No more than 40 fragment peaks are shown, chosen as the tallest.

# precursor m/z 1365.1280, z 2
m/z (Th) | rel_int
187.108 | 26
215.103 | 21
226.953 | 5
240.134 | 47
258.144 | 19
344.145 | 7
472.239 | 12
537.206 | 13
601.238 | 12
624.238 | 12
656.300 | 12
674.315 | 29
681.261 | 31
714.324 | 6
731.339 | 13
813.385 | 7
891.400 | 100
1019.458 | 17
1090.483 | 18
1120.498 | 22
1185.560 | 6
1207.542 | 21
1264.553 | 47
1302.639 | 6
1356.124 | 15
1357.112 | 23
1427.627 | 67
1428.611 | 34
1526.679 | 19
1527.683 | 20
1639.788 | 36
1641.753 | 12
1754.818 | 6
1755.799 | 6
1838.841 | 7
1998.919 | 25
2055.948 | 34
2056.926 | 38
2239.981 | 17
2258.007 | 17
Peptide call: DVEKW(ox)GPFDLVYGSTQPLGSSC(cam)DR [90%]
Theoretical neutral mass: 2728.2439 Da
Bonds covered: 17 of 23
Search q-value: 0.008
Protein: DNA (cytosine-5)-methyltransferase 3-like (Dnmt3l, Q9CWR8)
Protein's organism: Mus musculus
Fragment annotation: y8 = 891.400, y13 = 1427.627, internal EK-H2O = 240.134, y12 = 1264.553, y15 = 1639.788, y19 = 2055.948, y6 = 681.261, b5 = 674.315, a2 = 187.108, y18 = 1998.919, y10 = 1120.498, b2 = 215.103, y11 = 1207.542, y14 iso1 = 1527.683, y14 = 1526.679, internal EK = 258.144, b9 = 1090.483, y9 = 1019.458, y20 = 2258.007, y20-H2O = 2239.981, parent-H2O++ = 1356.124, b6 = 731.339, y4 = 537.206, y5 = 624.238, b4 = 472.239, b5-H2O = 656.300, b16 = 1838.841, b3 = 344.145, y16 = 1754.818, b11 = 1302.639, b10-H2O = 1185.560, y13++ = 714.324

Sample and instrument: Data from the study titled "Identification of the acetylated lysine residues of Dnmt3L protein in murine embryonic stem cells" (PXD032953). Taxonomy: Mus musculus. Experimental condition: strain: embryonic stem cells; material: FLAG immunoprecipitate, gel band near 50 kDa; extract: anti-FLAG immunoprecipitation, in-gel trypsin/LysC digest. Proteolytic enzyme: trypsin. For these measurements the instrument was Q Exactive.